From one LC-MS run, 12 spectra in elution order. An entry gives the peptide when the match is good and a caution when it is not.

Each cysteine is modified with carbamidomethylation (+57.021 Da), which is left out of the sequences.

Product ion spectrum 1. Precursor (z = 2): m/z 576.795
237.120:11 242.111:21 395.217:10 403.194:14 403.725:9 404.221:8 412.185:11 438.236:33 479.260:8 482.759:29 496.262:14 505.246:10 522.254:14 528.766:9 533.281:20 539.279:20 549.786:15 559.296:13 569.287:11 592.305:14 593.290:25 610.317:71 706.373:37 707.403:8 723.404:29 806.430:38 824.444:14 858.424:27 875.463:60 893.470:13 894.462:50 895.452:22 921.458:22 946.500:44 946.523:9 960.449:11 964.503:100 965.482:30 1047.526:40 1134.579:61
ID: STAST(-18.01)IATYQK
Match probability: 0.65
Competing matches: STAS(-18.01)TIATYQK, 0.20
Too few site-determining ions to place the modification firmly.
Labelled peaks, assuming the first: b3-H2O (242.111), y7-NH3^2 (395.217), y7^2 (403.725), b5-H2O (412.185), y3 (438.236), y9^2 (482.759), y4-NH3 (522.254), y10^2 (533.281), y4 (539.279), y5-H2O (592.305), y5-NH3 (593.290), y5 (610.317), y6-NH3 (706.373), y6 (723.404), y7 (806.430), y8-H2O (875.463), y8 (893.470), y9-H2O (946.500), y9 (964.503)

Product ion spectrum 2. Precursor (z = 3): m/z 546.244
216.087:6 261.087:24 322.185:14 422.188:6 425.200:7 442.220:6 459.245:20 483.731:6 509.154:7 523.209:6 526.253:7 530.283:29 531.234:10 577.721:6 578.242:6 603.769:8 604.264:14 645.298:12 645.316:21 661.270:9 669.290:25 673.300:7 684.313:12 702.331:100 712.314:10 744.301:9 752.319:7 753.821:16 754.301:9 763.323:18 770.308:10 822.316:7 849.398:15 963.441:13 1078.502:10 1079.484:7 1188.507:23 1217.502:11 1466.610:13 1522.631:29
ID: IGQ(+0.98)MENNFGDAHFR
Match probability: 0.50
Competing matches: IGQMENNFGDAHFR picked at isotope +1, 0.45
A deamidated peptide is hard to tell from a heavier isotope of the unmodified one.
Labelled peaks, assuming the first: Q(+0.98)M internal (261.087), y2 (322.185), y7^2 (425.200), y3-NH3 (442.220), y3 (459.245), y4 (530.283), y10^2 (603.769), y5 (645.316), y11^2 (669.290), y6 (702.331), b7-H2O (770.308), y7 (849.398), y8 (963.441), y10-H2O (1188.507), y12 (1466.610)

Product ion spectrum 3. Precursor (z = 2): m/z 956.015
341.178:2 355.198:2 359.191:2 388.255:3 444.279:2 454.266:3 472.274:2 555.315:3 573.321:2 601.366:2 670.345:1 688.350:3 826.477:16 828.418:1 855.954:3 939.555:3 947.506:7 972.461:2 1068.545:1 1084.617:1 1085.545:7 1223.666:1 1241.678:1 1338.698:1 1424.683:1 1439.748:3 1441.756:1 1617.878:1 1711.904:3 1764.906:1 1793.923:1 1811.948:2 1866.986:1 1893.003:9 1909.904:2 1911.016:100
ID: VTGTITDGT(-18.01)GSLPGANVQIK
Match probability: 0.50
Competing matches: VTGTITDGTGS(-18.01)LPGANVQIK, 0.25; VTGTITD(-18.01)GTGSLPGANVQIK, 0.10
Too few site-determining ions to place the modification firmly.
Labelled peaks, assuming the first: b4-H2O (341.178), GSLP internal (355.198), b4 (359.191), y3 (388.255), a5 (444.279), b5-H2O (454.266), b5 (472.274), b6-H2O (555.315), b6 (573.321), y5 (601.366), b7-H2O (670.345), b7 (688.350), y8 (826.477), y18^2 (855.954), y9 (939.555), p-NH3^2 (947.506), b11 (972.461), b12 (1085.545), y13 (1223.666), y14 (1338.698), b16 (1424.683), y15 (1439.748), b19 (1764.906), y19-H2O (1793.923), y19 (1811.948), p (1911.016)

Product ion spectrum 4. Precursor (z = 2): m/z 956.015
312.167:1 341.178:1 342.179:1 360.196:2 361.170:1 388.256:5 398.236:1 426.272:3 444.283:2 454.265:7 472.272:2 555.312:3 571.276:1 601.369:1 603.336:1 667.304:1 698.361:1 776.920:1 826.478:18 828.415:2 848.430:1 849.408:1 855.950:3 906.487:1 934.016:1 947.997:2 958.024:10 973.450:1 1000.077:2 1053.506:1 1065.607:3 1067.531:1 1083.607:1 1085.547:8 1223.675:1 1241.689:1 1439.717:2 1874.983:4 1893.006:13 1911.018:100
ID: VTGTIT(-18.01)DGTGSLPGANVQIK
Match probability: 0.25
Competing matches: VTGTITD(-18.01)GTGSLPGANVQIK, 0.10
Too few site-determining ions to place the modification firmly.
Labelled peaks, assuming the first: b4-H2O (341.178), NVQ internal (342.179), y3 (388.256), a5 (444.283), b5-H2O (454.265), b5 (472.272), b6 (555.312), y5 (601.369), y16^2 (776.920), y8 (826.478), b9 (828.415), y18^2 (855.950), y19^2 (906.487), y11-H2O (1065.607), b12-H2O (1067.531), y11 (1083.607), b12 (1085.547), y13-H2O (1223.675), y13 (1241.689), p (1911.018)

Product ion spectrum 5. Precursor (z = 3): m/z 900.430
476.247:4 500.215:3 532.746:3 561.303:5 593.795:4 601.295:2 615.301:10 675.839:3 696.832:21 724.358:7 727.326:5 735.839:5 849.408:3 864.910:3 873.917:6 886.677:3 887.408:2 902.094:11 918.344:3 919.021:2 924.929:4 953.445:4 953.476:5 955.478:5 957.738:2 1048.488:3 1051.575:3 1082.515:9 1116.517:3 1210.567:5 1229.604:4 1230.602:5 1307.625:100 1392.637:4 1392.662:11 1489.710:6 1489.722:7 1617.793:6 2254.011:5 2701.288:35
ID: LYAQQWT(-18.01)EVQYPQETQYDLTGR
Match probability: 0.65
Competing matches: LYAQQWTE(-18.01)VQYPQETQYDLTGR, 0.25
Too few site-determining ions to place the modification firmly.
Labelled peaks, assuming the first: b4 (476.247), y9-H2O^2 (532.746), y5 (561.303), y6 (724.358), y12-NH3^2 (727.326), y12^2 (735.839), y14^2 (849.408), y8 (953.476), y17^2 (1048.488), y9 (1082.515), y10 (1210.567), b10 (1229.604), b10 13C (1230.602), y11 (1307.625), b11 (1392.662), b12 (1489.710), b13 (1617.793), b18 (2254.011)

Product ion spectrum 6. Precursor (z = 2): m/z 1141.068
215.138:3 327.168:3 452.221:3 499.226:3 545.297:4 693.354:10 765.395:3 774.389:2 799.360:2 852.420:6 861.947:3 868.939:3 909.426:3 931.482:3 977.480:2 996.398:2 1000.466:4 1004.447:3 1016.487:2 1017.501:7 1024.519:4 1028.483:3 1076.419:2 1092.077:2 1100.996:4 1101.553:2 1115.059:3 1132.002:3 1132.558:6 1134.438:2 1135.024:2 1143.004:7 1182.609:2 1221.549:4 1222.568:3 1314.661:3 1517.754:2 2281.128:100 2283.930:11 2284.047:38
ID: ITESITENQLQATSAYLQ(+0.98)NR
Match probability: 0.35
Competing matches: ITESITENQLQATSAYLQN(+0.98)R, 0.35
Too few site-determining ions to place the modification firmly.
Labelled peaks, assuming the first: b2 (215.138), y6 (765.395), b7 (774.389), y7 (852.420), b9 (1016.487), y9 (1024.519), p-NH3^2 (1132.558), p (2281.128)

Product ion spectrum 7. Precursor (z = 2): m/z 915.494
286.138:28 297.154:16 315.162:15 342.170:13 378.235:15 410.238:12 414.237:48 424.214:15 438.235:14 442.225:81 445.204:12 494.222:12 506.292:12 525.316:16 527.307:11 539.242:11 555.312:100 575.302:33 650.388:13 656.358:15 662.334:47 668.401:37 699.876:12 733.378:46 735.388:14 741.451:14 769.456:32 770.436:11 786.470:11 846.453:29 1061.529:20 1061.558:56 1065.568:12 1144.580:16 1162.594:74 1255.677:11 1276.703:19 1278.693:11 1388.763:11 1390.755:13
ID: GGQ(+0.98)VVLLTNTLASPTTEK
Match probability: 0.80
Labelled peaks: GQ(+0.98)V internal (286.138), a5 (414.237), b5-H2O (424.214), b5 (442.225), b6 (555.312), y5 (575.302), b7-H2O (650.388), y6 (662.334), b7 (668.401), y7 (733.378), a8 (741.451), b8 (769.456), y8 (846.453), y10 (1061.558), y11-H2O (1144.580), y11 (1162.594), b13 (1255.677), y13 (1388.763)

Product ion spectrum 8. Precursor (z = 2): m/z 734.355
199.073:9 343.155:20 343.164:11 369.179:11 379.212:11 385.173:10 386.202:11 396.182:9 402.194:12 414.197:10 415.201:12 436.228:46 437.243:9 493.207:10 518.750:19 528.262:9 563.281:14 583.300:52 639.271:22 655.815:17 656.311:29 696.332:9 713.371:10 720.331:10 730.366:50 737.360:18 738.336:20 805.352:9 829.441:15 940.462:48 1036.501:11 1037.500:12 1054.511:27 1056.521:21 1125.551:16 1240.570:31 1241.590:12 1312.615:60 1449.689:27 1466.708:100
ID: GVADANQ(-17.03)VFFGFGR
Match probability: 0.50
Competing matches: GVADAN(-17.03)QVFFGFGR, 0.25
Too few site-determining ions to place the modification firmly.
Labelled peaks, assuming the first: b4 (343.164), y3 (379.212), a5 (386.202), b5-H2O (396.182), b5 (414.197), y4 (436.228), y10^2 (563.281), y5 (583.300), b7 (639.271), y12^2 (656.311), b8-H2O (720.331), y6 (730.366), b8 (738.336), y7 (829.441), y8 (940.462), y9-NH3 (1037.500), y9 (1054.511), y10 (1125.551), y11 (1240.570)

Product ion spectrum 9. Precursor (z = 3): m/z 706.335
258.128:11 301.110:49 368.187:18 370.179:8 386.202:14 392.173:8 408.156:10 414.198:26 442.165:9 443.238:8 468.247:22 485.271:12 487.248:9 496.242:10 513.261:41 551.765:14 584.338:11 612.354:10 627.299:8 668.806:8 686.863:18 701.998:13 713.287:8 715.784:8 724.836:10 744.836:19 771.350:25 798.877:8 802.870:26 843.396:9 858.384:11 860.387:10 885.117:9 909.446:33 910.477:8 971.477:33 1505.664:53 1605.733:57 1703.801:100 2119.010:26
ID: N(+0.98)GQIVVGNTMMLSLACDHR
Match probability: 0.75
Competing matches: NGQ(+0.98)IVVGNTMMLSLACDHR, 0.20
Too few site-determining ions to place the modification firmly.
Labelled peaks, assuming the first: b3 (301.110), a4 (386.202), b4 (414.198), a5 (485.271), b5-NH3 (496.242), b5 (513.261), y9^2 (551.765), y12^2 (724.836), y13-NH3^2 (744.836), y6 (771.350), y14^2 (802.870), y15-H2O^2 (843.396), y7 (858.384), y8 (971.477), y13 (1505.664), y15 (1703.801)

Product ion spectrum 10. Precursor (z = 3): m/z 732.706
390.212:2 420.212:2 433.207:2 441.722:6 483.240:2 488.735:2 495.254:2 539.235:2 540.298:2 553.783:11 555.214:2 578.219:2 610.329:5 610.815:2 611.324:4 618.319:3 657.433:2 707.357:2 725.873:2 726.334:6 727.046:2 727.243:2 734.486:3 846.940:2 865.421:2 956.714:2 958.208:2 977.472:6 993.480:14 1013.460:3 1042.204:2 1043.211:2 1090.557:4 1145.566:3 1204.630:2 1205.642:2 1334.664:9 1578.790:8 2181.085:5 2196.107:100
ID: RLDEVDHQILDMLIDNTR
Match probability: 0.90
Share of listed intensity explained: 73%
Labelled peaks: y3 (390.212), b7^2 (433.207), b8-NH3^2 (488.735), b9^2 (553.783), b10^2 (610.329), y5 (618.319), y12-H2O^2 (725.873), p-NH3^3 (727.046), b7 (865.421), y8 (977.472), b8 (993.480), y9 (1090.557), b11 (1334.664), b13 (1578.790), p (2196.107)

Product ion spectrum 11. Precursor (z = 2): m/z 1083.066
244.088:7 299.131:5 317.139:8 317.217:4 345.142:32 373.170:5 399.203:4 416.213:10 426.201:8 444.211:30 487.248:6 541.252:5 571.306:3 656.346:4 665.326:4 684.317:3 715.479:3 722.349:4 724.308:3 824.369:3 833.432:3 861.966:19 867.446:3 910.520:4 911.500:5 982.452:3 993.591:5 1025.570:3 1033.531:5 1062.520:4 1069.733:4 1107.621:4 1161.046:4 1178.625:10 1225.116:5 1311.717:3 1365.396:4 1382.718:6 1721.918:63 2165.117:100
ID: TDGAVPEIFGANYN(+0.98)TLLAGIK
Match probability: 0.50
Competing matches: TDGAVPEIFGAN(+0.98)YNTLLAGIK, 0.40
Too few site-determining ions to place the modification firmly.
Labelled peaks, assuming the first: y3 (317.217), b4 (345.142), a5 (416.213), b5-H2O (426.201), b5 (444.211), b6 (541.252), y7 (715.479), y10 (1107.621), y11 (1178.625), y13 (1382.718), y16 (1721.918), p (2165.117)

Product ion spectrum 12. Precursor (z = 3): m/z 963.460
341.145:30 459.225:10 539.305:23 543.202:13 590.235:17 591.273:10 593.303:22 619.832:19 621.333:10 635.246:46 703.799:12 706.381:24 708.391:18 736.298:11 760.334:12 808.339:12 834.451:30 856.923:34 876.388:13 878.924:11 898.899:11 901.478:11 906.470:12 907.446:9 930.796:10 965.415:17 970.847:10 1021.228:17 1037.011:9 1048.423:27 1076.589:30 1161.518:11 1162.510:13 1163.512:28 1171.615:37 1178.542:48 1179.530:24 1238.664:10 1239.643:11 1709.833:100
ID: LMNTEN(+0.98)NFTLPGADMYLGAQLFDGVR
Match probability: 0.20
Competing matches: LMN(+0.98)TENNFTLPGADMYLGAQLFDGVR, 0.20; LMNTENN(+0.98)FTLPGADMYLGAQLFDGVR, 0.15
Too few site-determining ions to place the modification firmly.
Labelled peaks, assuming the first: PGAD internal (341.145), y5 (593.303), y11^2 (619.832), PGADMY internal (635.246), y6 (706.381), y7 (834.451), b8 (965.415), b9-H2O (1048.423), b10-H2O (1161.518), b10-NH3 (1162.510), b10 (1179.530), y11 (1238.664), y16 (1709.833)

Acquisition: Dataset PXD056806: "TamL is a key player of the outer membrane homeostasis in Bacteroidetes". Sample origin: Flavobacterium johnsoniae. Sample conditions: medium: CYE medium. The digesting enzyme was trypsin. These spectra were measured on timsTOF Pro.